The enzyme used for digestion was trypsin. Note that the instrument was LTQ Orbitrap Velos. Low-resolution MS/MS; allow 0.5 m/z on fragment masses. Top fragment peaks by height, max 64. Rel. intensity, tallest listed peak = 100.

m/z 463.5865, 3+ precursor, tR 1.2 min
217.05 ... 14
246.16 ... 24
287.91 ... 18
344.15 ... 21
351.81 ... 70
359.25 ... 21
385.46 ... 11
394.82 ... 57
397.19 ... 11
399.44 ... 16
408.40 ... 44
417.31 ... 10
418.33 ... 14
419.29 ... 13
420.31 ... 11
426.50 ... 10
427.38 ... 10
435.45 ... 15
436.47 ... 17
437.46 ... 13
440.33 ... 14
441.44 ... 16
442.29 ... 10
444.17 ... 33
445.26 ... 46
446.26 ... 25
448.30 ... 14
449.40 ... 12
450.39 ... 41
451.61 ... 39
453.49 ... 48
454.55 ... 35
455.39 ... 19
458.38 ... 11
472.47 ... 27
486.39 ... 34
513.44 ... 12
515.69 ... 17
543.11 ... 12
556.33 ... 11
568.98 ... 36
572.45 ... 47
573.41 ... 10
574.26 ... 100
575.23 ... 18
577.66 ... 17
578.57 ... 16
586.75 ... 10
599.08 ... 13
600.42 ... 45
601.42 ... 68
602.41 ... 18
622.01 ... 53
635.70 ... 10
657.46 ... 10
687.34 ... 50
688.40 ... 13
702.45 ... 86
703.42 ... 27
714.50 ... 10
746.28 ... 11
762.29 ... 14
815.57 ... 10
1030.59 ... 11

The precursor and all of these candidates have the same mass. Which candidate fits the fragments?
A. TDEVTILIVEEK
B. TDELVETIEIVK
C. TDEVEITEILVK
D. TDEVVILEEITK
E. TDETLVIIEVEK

(C)
Count of matched b and y ions: 4 for A, 9 for B, 14 for C, 5 for D and 2 for E.

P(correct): 99%
Peak identities:
217.05 b2
246.16 y2
344.15 b6^2
351.81 y6^2
359.25 y3
394.82 b7^2
408.40 y7^2
445.26 b4
450.39 b8-H2O^2
472.47 y4
515.69 b9^2
572.45 b10^2
574.26 b5
575.23 b5 iso1
601.42 y5
602.41 y5 iso1
622.01 b11^2
687.34 b6
688.40 b6 iso1
702.45 y6
703.42 y6 iso1
815.57 y7
1030.59 b9